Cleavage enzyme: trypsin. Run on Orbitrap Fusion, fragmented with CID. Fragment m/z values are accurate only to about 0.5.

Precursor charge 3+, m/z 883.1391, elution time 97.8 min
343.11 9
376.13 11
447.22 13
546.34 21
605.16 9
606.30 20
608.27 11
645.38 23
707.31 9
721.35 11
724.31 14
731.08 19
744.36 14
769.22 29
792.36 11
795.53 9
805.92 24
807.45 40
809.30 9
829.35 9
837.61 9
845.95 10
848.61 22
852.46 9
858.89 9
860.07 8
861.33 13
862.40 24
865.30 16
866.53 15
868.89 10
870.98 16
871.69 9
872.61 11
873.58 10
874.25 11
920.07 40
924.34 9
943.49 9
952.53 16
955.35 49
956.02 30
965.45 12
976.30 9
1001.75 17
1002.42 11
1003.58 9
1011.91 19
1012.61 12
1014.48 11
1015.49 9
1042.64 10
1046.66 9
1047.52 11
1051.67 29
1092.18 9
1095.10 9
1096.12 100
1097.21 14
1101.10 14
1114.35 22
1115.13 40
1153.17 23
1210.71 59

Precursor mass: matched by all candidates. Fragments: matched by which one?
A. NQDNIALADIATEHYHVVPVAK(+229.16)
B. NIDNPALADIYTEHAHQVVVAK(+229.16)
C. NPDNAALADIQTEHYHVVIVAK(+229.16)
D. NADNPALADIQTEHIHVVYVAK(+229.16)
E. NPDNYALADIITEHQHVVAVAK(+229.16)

It is B, NIDNPALADIYTEHAHQVVVAK(+229.16).

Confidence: high, 99%
Peak labels:
343.11  b3
376.13  y1
447.22  y2
546.34  y3
645.38  y4
721.35  b7-NH3
744.36  y5
792.36  b8-NH3
805.92  y12^2+
807.45  y20^3+
809.30  b8
862.40  y13^2+
872.61  y6
920.07  y14^2+
924.34  b9
952.53  b17^2+
955.35  y15^2+
1047.52  y17^2+
1051.67  b19^2+
1096.12  y18^2+
1101.10  b20^2+
1153.17  y19^2+
1210.71  y20^2+